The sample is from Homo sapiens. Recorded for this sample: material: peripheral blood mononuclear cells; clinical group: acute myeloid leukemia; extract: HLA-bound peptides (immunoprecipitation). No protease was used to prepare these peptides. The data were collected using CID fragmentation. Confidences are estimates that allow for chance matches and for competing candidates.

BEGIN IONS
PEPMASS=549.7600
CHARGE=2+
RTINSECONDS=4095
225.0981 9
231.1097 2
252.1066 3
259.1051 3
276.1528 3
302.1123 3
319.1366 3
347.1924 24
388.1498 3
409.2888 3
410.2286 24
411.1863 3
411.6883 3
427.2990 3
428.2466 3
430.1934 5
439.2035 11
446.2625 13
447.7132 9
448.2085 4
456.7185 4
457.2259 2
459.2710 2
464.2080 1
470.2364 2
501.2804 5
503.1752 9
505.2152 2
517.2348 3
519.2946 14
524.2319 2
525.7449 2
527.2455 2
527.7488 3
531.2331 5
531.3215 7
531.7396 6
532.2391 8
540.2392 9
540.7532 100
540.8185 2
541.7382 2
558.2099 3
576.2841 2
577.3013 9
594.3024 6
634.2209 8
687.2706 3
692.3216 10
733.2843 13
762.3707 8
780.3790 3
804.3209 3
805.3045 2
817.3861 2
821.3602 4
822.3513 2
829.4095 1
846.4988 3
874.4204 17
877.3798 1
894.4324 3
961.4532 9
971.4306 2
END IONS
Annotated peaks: 319.1366 (y2+), 505.2152 (y3+), 817.3861 (y6+), 874.4204 (y7+), 961.4532 (y8+), 225.0981 (b2+), 594.3024 (b6+), 780.3790 (b7+), 894.4324 (b8+), 447.7132 (b8++), 302.1123 (y2-NH3+), 576.2841 (b6-H2O+), 762.3707 (b7-H2O+), 877.3798 (b8-NH3+), 439.2035 (b8-NH3++), 540.7532 (p-H2O++)
Plausible peptides:
1. HSGPSKWNW (prob. 0.99)
Mods: none | Mass error: +1.1 ppm | Cleavages seen: 6 of 8 | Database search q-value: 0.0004 | Order not fixed by the main ion series: P4-K6